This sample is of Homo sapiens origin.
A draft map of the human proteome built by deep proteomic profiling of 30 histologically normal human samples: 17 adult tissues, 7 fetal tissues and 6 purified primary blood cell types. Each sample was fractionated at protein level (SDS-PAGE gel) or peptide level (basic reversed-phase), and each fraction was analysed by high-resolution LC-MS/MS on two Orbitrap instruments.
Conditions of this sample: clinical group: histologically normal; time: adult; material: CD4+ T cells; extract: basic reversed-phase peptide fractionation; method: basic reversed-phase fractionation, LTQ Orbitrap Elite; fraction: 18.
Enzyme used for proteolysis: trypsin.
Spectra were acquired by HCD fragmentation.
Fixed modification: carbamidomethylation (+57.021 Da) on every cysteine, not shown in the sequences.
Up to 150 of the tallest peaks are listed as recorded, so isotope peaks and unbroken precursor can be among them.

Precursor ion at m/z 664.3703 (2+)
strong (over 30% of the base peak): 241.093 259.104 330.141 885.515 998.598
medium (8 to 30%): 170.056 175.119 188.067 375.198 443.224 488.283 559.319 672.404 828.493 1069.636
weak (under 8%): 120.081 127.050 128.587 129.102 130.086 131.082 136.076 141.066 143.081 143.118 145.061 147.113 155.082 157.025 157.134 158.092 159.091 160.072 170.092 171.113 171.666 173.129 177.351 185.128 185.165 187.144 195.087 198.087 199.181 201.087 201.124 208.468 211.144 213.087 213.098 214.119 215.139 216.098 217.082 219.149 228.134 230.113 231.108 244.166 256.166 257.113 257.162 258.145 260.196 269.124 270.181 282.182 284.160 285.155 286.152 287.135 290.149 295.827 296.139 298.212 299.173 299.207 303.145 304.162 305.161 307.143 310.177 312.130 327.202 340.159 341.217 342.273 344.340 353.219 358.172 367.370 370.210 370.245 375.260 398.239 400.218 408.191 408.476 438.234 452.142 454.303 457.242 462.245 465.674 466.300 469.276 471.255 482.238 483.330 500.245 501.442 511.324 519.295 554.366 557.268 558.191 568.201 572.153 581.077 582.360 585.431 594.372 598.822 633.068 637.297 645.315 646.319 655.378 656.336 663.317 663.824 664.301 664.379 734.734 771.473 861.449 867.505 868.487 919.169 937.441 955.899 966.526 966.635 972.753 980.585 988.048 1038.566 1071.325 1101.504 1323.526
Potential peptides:
* [+43.0058]-GSAALGGVLALAER: secure, 99%
Elemental formula: C56H98N18O19; Precursor error: +0.4 ppm; Matched intensity: 78%; Source protein: Mitotic-spindle organizing protein 2A (MZT2A, Q6P582); Measured neutral mass: 1326.726 Da
Interpreted peaks: 885.515 is y9, 259.104 is b3, 330.141 is b4, 241.093 is b3-H2O, 998.598 is y10, 828.493 is y8, 672.404 is y6, 1069.636 is y11, 175.119 is y1, 559.319 is y5, 188.067 is b2, 170.056 is b2-H2O, 488.283 is y4, 375.198 is y3, 443.224 is b5, 771.473 is y7, 557.268 is b7, 500.245 is b6, 312.130 is b4-H2O, 287.135 is y2-NH3, 231.108 is a3, 304.162 is y2, 656.336 is b8, 158.092 is y1-NH3, 157.134 is AL-CO internal, 228.134 is LGG internal, 471.255 is y4-NH3, 358.172 is y3-NH3, 214.119 is GGV internal, 327.202 is LGGV internal, 185.128 is AL internal, 299.173 is ALGG internal, 160.072 is a2, 201.087 is AE internal, 270.181 is GVL internal, 230.113 is SAA internal, 256.166 is AAL internal, 868.487 is y9-NH3, 341.217 is GVLA internal, 867.505 is y9-H2O, 143.118 is LG-CO internal, 286.152 is y2-H2O, 298.212 is LAL internal, 482.238 is b6-H2O, 655.378 is y6-NH3, 171.113 is LG internal, 980.585 is y10-H2O, 143.081 is AA internal